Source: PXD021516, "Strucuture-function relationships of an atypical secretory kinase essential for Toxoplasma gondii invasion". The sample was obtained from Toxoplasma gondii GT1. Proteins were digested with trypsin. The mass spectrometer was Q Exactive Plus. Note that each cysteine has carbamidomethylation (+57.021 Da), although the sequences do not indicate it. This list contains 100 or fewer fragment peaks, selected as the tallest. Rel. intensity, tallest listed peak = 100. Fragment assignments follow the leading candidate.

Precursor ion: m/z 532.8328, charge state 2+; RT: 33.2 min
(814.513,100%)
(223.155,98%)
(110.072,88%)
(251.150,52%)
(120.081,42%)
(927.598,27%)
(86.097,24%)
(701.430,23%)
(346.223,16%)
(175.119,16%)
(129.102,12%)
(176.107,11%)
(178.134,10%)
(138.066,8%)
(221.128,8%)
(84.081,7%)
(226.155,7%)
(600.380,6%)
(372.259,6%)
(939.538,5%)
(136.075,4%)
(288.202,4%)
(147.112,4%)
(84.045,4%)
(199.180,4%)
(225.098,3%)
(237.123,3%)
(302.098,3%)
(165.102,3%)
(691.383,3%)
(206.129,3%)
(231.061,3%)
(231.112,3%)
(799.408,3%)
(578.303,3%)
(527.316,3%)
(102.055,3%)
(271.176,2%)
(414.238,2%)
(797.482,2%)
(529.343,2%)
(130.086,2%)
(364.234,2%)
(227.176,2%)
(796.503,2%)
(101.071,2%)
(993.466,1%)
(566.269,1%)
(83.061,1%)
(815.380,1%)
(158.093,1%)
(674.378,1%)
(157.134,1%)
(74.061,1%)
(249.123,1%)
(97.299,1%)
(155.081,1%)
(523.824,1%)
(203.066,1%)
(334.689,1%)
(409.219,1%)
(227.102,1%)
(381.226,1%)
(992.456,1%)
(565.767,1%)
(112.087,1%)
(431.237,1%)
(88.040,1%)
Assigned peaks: T immonium = 74.06, Q-NH3 immonium = 84.05, L/I immonium = 86.10, Q immonium = 101.07, H immonium = 110.07, R-NH3 immonium = 112.09, y1-NH3 = 158.09, y1 = 175.12, int(IL-CO) = 199.18, a2 = 223.16, int(IL) = 227.18, b2 = 251.15, y2-NH3 = 271.18, y2 = 288.20, b3-H2O = 346.22, b3 = 364.23, precursor-H2O 2+ = 523.82, y4 = 529.34, y5 = 600.38, y6 = 701.43, y7-H2O = 796.50, y7-NH3 = 797.48, y7 = 814.51, y8 = 927.60
Possible sequences:
#1 HILTAQLIR (50%)
#2 HLLTAQLIR (50%)
These differ only by I and L, which have the same mass.